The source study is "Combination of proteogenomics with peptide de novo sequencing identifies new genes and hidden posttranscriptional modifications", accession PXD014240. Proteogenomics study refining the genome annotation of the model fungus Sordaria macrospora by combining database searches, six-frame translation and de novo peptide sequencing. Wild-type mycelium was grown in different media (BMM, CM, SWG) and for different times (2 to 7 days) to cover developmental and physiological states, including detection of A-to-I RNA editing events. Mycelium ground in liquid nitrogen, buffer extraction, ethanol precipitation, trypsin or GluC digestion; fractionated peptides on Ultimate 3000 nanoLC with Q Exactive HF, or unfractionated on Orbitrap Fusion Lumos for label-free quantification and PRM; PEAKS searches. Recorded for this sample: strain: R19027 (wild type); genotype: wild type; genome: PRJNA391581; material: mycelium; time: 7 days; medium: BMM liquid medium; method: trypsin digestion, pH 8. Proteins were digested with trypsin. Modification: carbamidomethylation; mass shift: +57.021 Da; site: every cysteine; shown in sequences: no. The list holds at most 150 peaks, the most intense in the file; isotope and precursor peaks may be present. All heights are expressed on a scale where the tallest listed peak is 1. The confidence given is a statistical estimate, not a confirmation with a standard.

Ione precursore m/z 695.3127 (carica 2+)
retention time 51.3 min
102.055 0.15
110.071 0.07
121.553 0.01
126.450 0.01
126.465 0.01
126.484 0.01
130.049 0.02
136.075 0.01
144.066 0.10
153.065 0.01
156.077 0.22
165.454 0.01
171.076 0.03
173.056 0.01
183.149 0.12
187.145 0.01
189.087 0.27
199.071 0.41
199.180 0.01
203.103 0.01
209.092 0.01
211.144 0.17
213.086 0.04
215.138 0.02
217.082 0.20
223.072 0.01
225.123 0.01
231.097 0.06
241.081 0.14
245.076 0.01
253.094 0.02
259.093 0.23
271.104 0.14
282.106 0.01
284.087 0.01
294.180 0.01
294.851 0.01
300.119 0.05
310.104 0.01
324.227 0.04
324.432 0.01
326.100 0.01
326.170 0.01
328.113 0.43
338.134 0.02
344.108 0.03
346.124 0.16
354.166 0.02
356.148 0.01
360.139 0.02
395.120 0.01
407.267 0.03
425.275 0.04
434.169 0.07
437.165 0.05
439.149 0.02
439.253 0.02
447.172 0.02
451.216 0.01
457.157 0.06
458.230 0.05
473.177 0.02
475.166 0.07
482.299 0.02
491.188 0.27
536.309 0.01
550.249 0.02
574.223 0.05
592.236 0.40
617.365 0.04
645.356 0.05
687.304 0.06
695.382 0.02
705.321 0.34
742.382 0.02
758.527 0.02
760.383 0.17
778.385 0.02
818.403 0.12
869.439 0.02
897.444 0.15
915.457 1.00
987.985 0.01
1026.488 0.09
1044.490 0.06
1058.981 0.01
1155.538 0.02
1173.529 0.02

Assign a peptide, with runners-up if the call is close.
1. DTEEPLLTGYDH, very strong

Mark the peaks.
102.06 = immonium E; 110.07 = immonium H; 136.08 = immonium Y; 156.08 = y1; 183.15 = int. PL-CO; 187.15 = int. LT-CO; 189.09 = a2; 199.07 = b2-H2O; 203.10 = int. TE-CO; 211.14 = int. PL; 213.09 = int. TE-H2O; 215.14 = int. LT; 217.08 = b2; 231.10 = int. TE; 241.08 = int. EE-H2O; 253.09 = y2-H2O; 259.09 = int. EE; 271.10 = y2; 324.23 = int. PLL; 328.11 = b3-H2O; 338.13 = int. EEP-H2O; 346.12 = b3; 356.15 = int. EEP; 360.14 = int. TEE; 425.28 = int. PLLT; 434.17 = y3; 437.17 = int. TGYD; 447.17 = a4; 457.16 = b4-H2O; 458.23 = y8++; 473.18 = y4-H2O; 475.17 = b4; 482.30 = int. PLLTG; 491.19 = y4; 574.22 = y5-H2O; 592.24 = y5; 645.36 = int. PLLTGY; 687.30 = y6-H2O; 705.32 = y6; 818.40 = y7; 897.44 = y8-H2O; 915.46 = y8; 1026.49 = y9-H2O; 1044.49 = y9; 1155.54 = y10-H2O; 1173.53 = y10

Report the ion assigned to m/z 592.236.
The peak at m/z 592.236 belongs to y5, i.e. the last 5 residues (TGYDH), charge 1+.

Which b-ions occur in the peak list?
b2, b3 and b4.

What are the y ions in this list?
y1, y2, y3, y4, y5, y6, y7, y8, y9 and y10.

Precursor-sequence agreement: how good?
We calculate m/z 695.3121, so the error is +0.9 ppm.